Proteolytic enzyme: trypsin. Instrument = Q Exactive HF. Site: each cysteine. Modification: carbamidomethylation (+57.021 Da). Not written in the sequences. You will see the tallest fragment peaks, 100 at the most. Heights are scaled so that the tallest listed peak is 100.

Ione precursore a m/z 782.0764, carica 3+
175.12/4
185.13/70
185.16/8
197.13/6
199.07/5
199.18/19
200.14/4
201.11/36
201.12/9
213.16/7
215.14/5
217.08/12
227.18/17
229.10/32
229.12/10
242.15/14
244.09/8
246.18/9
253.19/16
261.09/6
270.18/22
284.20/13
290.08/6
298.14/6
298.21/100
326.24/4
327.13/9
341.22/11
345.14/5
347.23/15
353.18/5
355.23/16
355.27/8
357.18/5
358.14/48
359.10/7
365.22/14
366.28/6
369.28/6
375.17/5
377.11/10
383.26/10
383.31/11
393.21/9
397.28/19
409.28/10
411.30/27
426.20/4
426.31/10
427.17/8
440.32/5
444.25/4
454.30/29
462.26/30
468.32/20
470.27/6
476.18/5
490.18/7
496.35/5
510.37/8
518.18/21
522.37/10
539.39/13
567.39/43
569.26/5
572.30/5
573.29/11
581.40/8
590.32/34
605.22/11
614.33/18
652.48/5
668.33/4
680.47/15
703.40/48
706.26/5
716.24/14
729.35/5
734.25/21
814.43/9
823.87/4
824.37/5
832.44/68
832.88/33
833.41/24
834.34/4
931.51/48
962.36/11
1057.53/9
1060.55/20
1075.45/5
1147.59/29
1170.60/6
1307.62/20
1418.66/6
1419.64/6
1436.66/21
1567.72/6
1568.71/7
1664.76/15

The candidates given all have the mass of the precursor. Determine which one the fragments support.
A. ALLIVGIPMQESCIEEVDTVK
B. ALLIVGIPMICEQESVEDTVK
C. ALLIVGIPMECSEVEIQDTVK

Answer: C, ALLIVGIPMECSEVEIQDTVK. Number of matched b and y ions: 13 for A, 13 for B and 19 for C.

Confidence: firm, 99%
Labelled peaks: 185.13 (b2) | 185.16 (IV-CO internal) | 199.07 (SE-H2O internal) | 199.18 (LL-CO internal) | 201.11 (PM-CO internal) | 201.12 (TV internal) | 213.16 (IV internal) | 217.08 (SE internal) | 227.18 (LL internal) | 229.10 (PM internal) | 229.12 (EV internal) | 242.15 (IQ internal) | 244.09 (QD internal) | 246.18 (y2) | 261.09 (ME internal) | 270.18 (IVG internal) | 290.08 (EC internal) | 298.21 (b3) | 326.24 (LIV internal) | 327.13 (QDT-H2O internal) | 345.14 (QDT internal) | 347.23 (y3) | 357.18 (IQD internal) | 358.14 (PME internal) | 359.10 (ECS-H2O internal) | 377.11 (ECS internal) | 411.30 (b4) | 444.25 (y4-H2O) | 462.26 (y4) | 476.18 (CSEV internal) | 510.37 (b5) | 518.18 (PMEC internal) | 539.39 (a6) | 567.39 (b6) | 572.30 (y5-H2O) | 573.29 (y5-NH3) | 590.32 (y5) | 652.48 (a7) | 680.47 (b7) | 703.40 (y6) | 734.25 (PMECSE internal) | 814.43 (y7-H2O) | 823.87 (y14-H2O++) | 824.37 (y14-NH3++) | 832.44 (y7) | 832.88 (y14++) | 931.51 (y8) | 1060.55 (y9) | 1147.59 (y10) | 1307.62 (y11) | 1418.66 (y12-H2O) | 1419.64 (y12-NH3) | 1436.66 (y12) | 1664.76 (y14)